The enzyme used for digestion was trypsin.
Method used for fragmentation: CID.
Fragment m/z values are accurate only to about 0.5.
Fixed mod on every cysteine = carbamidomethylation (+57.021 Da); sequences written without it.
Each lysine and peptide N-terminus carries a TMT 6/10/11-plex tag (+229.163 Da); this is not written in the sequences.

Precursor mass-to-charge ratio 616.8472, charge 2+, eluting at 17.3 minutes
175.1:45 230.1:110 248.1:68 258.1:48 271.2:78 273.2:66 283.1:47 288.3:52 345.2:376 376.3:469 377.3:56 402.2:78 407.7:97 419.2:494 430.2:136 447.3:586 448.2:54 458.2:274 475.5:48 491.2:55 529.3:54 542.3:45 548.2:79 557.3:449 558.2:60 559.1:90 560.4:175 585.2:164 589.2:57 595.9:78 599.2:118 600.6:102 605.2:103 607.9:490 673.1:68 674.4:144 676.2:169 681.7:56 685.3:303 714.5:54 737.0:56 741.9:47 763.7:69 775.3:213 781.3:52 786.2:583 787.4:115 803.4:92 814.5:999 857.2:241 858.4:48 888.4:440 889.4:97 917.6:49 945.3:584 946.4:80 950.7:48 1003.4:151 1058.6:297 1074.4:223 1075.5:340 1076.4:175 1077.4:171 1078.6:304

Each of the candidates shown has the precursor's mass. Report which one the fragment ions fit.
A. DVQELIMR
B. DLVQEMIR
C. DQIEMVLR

Candidate B, DLVQEMIR. Totals of matched b and y ions: 6 for A, 14 for B and 6 for C.

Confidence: secure, 99%
Peak identities: 175.1 [y1+], 271.2 [y2-NH3+], 288.3 [y2+], 345.2 [b1+], 402.2 [y3-NH3+], 419.2 [y3+], 430.2 [a2+], 458.2 [b2+], 529.3 [a3+], 548.2 [y4+], 557.3 [b3+], 558.2 [b3+ iso1], 607.9 [parent-H2O++], 676.2 [y5+], 685.3 [b4+], 775.3 [y6+], 814.5 [b5+], 888.4 [y7+], 889.4 [y7+ iso1], 945.3 [b6+], 946.4 [b6+ iso1], 1058.6 [b7+]